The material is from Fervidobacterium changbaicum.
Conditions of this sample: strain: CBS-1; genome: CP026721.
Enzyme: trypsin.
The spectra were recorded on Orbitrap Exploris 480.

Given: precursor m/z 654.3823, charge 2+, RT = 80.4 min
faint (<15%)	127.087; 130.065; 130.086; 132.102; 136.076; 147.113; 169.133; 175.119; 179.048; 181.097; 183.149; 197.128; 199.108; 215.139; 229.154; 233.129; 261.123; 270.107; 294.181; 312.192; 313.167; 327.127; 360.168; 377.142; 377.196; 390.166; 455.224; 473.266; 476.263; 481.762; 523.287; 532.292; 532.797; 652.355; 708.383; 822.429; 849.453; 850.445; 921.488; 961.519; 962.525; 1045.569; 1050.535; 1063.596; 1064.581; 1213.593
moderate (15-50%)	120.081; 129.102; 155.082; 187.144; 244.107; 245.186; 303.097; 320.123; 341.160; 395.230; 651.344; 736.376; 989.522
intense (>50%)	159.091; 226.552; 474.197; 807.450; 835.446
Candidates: {"GPDGKPVPTLTLL": "99%"}
Modified residues: none
Calculated monoisotopic mass: 1306.7497 Da
Bond coverage: 9 of 12
Specificity: one end was not made by the enzyme
Peak annotations:
132.102,y1
245.186,y2
155.082,b2
270.107,b3
327.127,b4
455.224,b5
651.344,b7
849.453,b9
962.525,b10
481.762,b10++
1063.596,b11
532.292,b11++
1045.569,b11-H2O
523.287,b11-H2O++
127.087,a2
532.797,b11++ isotope